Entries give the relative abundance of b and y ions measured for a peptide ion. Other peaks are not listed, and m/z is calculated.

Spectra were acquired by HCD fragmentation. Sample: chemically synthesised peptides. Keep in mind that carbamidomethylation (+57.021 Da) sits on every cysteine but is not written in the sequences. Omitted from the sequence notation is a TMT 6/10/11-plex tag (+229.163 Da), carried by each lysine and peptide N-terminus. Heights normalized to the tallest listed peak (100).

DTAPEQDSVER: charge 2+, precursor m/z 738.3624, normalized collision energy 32
175.119	56	y1+
304.162	3	y2+
345.197	36	b1+
403.230	3	y3+
446.245	28	b2+
490.262	100	y4+
517.282	71	b3+
605.289	5	y5+
614.335	2	b4+
733.348	27	y6+
743.377	39	b5+
862.390	4	y7+
871.436	12	b6+
959.443	65	y8+
986.463	74	b7+
1030.480	24	y9+
1073.495	17	b8+
1131.528	51	y10+
1172.563	11	b9+
1301.606	41	b10+

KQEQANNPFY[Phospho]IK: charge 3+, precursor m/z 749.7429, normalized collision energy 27
294.218	2	b1++
376.276	16	y1+
422.768	11	b3++
486.798	8	b4++
488.759	45	y5++
489.360	11	y2+
522.316	11	b5++
545.780	7	y6++
579.338	26	b6++
636.359	100	b7++
684.885	5	b8++
732.389	11	y3+
758.420	14	b9++
879.458	6	y4+
879.934	11	b10++
936.477	7	b11++
976.511	31	y5+
1043.625	2	b5+
1090.554	5	y6+
1157.668	4	b6+
1204.596	3	y7+
1271.711	11	b7+

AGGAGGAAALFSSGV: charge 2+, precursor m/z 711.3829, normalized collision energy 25
118.086	4	y1+
175.108	17	y2+
262.140	23	y3+
349.172	34	y4+
486.287	4	b4+
496.240	28	y5+
600.330	4	b6+
609.324	9	y6+
671.367	13	b7+
680.361	2	y7+
742.405	28	b8+
813.442	100	b9+
926.526	91	b10+
1073.594	38	b11+
1160.626	11	b12+

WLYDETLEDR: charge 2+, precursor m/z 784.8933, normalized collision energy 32
175.119	100	y1+
290.146	62	y2+
416.250	63	b1+
419.188	5	y3+
529.334	39	b2+
532.273	5	y4+
633.320	28	y5+
692.397	21	b3+
762.363	73	y6+
807.424	79	b4+
877.390	19	y7+
936.466	32	b5+
1037.514	34	b6+
1040.453	36	y8+
1150.598	16	b7+
1153.537	51	y9+
1279.641	27	b8+
1394.668	41	b9+

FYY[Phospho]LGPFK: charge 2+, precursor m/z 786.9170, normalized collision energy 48
376.276	54	y1+
377.239	100	b1+
523.344	8	y2+
540.302	69	b2+
620.397	19	y3+
677.418	28	y4+
783.332	23	b3+
790.502	6	y5+
896.416	3	b4+
953.437	2	b5+

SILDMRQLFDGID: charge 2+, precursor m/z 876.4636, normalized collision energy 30
317.202	5	b1+
430.286	5	b2+
473.273	2	b6++
537.302	2	b7++
543.370	4	b3+
566.246	2	y5+
593.844	5	b8++
658.397	51	b4+
667.379	6	b9++
724.892	100	b10++
753.403	16	b11++
809.945	24	b12++
945.539	1	b6+
1094.530	31	y9+
1209.557	2	y10+
1322.641	2	y11+

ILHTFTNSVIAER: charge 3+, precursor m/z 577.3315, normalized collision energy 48
175.119	29	y1+
297.202	18	b3++
304.162	3	y2+
343.254	75	b1+
347.726	13	b4++
375.199	9	y3+
456.338	100	b2+
488.283	10	y4+
587.351	4	y5+
593.397	9	b3+
674.383	4	y6+
694.445	1	b4+
788.426	4	y7+
889.474	4	y8+
1036.542	1	y9+

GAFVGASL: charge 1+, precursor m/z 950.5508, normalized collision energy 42
219.134	2	y2+
287.192	45	b1+
358.229	100	b2+
505.297	59	b3+
604.366	12	b4+
661.387	13	b5+
732.424	2	b6+